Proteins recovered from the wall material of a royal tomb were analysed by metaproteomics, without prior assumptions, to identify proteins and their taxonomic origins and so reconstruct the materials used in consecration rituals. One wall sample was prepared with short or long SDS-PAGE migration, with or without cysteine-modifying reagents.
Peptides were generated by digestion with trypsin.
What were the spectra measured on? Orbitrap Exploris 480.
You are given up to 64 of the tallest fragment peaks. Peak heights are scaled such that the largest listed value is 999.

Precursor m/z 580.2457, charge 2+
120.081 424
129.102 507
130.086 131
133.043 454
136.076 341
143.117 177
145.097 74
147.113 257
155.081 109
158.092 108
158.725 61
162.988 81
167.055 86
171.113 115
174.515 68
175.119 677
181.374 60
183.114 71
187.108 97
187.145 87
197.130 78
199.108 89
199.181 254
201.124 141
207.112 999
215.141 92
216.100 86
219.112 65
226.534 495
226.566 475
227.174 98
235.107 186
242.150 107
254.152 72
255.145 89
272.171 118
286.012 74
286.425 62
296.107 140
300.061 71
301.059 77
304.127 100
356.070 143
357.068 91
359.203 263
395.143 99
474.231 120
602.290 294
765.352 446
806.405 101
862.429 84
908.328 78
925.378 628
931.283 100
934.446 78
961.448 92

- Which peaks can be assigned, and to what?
  a2 at 207.112 | y1 at 175.119 | y7 at 925.378 | immonium C(cam) at 133.043 | y6 at 765.352 | immonium F at 120.081 | immonium Y at 136.076 | y5 at 602.290 | y3 at 359.203 | b2 at 235.107 | y4 at 474.231 | y2 at 272.171 | y1-NH3 at 158.092 | b3 at 395.143 | y2-NH3 at 255.145

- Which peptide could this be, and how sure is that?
  SFC(cam)YQDSPR
Certainty: confident, 99%

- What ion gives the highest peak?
  m/z 207.112 corresponds to a2, i.e. the first 2 residues (SF), charge 1+, minus CO.